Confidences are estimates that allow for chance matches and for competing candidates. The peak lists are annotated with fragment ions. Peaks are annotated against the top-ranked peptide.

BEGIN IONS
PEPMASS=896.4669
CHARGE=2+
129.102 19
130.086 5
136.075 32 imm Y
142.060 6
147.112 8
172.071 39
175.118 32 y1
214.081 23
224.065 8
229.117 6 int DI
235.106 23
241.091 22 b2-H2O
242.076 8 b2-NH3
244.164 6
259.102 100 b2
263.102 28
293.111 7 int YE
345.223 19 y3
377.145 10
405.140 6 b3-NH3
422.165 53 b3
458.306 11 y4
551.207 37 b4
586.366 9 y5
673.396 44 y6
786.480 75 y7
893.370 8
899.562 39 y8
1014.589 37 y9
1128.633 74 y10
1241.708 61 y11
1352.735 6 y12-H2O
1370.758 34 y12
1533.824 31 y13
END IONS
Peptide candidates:
  [+57.0215]-SNYELNDILSQLGIR [likely, 70%]
  something unlisted [long shot, 30%]

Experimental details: Proteins were subjected to digestion with trypsin.